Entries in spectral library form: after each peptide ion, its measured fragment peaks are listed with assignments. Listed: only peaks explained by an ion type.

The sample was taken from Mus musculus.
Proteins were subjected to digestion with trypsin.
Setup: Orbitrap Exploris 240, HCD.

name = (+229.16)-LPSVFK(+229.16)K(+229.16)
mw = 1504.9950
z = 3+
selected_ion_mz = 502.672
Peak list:
120.080, 336 "Imm-F"
230.170, 6167 "intact tag"
284.160, 161 "int PSV"
315.259, 2379 "a1"
343.254, 3329 "b1"
367.270, 230 "y2++"
376.275, 913 "y1"
440.804, 543 "y3++"
490.337, 214 "y4++"
527.338, 192 "b3"
533.855, 621 "y5++"
565.871, 139 "b6++"
573.377, 278 "y6-H2O++"
582.381, 10000 "y6++"
598.412, 191 "a4"
626.408, 266 "b4"
733.534, 247 "y2"
773.480, 126 "b5"
788.485, 390 "int PSVFK(+229.16)"
880.604, 323 "y3"
1066.701, 132 "y5"
1163.754, 223 "y6"
Estimated confidence: 99%

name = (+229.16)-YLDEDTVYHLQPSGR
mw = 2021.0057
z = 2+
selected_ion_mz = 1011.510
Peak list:
110.071, 5440 "Imm-H"
112.087, 570 "Imm-R-NH3"
136.076, 1392 "Imm-Y"
158.092, 659 "y1-NH3"
175.119, 2071 "y1"
230.170, 10000 "intact tag"
301.129, 667 "int YH"
365.238, 3297 "a1"
379.208, 796 "int HLQ"
393.233, 6317 "b1"
399.198, 1461 "y4-NH3"
416.225, 5247 "y4"
478.323, 709 "a2"
506.317, 1909 "b2"
526.273, 534 "y5-H2O"
527.256, 994 "y5-NH3"
542.272, 557 "int YHLQ"
544.283, 1812 "y5"
621.344, 7068 "b3"
657.367, 2071 "y6"
683.329, 1438 "b9++"
722.392, 575 "a4"
739.871, 586 "b10++"
750.386, 1318 "b4"
794.426, 2674 "y7"
803.900, 648 "b11++"
804.402, 887 "b11++ iso1"
865.413, 5206 "b5"
938.464, 553 "a6"
948.453, 964 "b6-H2O"
957.489, 2391 "y8"
966.461, 3303 "b6"
1002.505, 855 "p-H2O++"
1003.004, 1707 "p-NH3++"
1037.535, 844 "a7"
1047.519, 993 "b7-H2O"
1056.557, 1092 "y9"
1065.530, 3842 "b7"
1157.606, 4966 "y10"
1200.599, 605 "a8"
1228.593, 4635 "b8"
1272.631, 1410 "y11"
1365.650, 1426 "b9"
1383.669, 542 "y12-H2O"
1384.662, 774 "y12-H2O iso1"
1401.674, 3251 "y12"
1402.677, 3270 "y12 iso1"
1516.703, 1653 "y13"
1517.704, 1693 "y13 iso1"
1606.795, 633 "b11"
1629.784, 1849 "y14"
Estimated confidence: 99%

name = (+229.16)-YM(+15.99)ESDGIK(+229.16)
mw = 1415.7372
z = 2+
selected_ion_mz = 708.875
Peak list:
230.170, 2136 "intact tag"
365.238, 2255 "a1"
376.275, 1063 "y1"
393.233, 944 "b1"
476.270, 283 "b2-CH4SO"
489.359, 152 "y2"
546.380, 2308 "y3"
605.312, 359 "b3-CH4SO"
661.407, 262 "y4"
669.311, 127 "b3"
676.875, 10000 "p-CH4SO++"
692.344, 137 "b4-CH4SO"
748.440, 556 "y5"
807.371, 1488 "b5-CH4SO"
859.471, 268 "y6-H2O"
864.394, 351 "b6-CH4SO"
871.370, 277 "b5"
877.481, 371 "y6"
928.391, 113 "b6"
960.519, 697 "y7-CH4SO"
977.476, 445 "b7-CH4SO"
Estimated confidence: 99%

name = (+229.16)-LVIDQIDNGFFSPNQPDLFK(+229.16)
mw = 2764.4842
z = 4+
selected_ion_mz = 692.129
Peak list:
120.081, 6211 "Imm-F"
230.170, 3841 "intact tag"
287.098, 1030 "int DNG"
340.161, 2344 "int PNQ"
343.254, 1314 "b1"
376.275, 7645 "y1"
442.323, 3844 "b2"
479.782, 1220 "y6-H2O++"
505.335, 10000 "y2-H2O"
523.341, 4846 "y2"
555.406, 3823 "b3"
636.427, 2754 "y3"
670.432, 6344 "b4"
751.455, 2293 "y4"
798.491, 6380 "b5"
848.507, 7094 "y5"
911.574, 1586 "b6"
1026.604, 1018 "b7"
1090.600, 965 "y7"
1091.604, 972 "y7 iso1"
1092.603, 1057 "y7 iso2"
Estimated confidence: 99%

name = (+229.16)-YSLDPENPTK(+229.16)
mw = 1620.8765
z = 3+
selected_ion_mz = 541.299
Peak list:
136.075, 1250 "Imm-Y"
230.169, 6942 "intact tag"
287.691, 1504 "y3++"
341.145, 585 "int PEN"
365.238, 370 "a1"
376.275, 5676 "y1"
393.233, 701 "b1"
459.312, 483 "y2-H2O"
477.323, 2597 "y2"
480.265, 1445 "b2"
556.365, 558 "y3-H2O"
565.354, 517 "a3"
574.376, 4731 "y3"
593.350, 1337 "b3"
688.419, 969 "y4"
708.376, 10000 "b4"
906.478, 613 "a6"
934.471, 1085 "b6"
Estimated confidence: 99%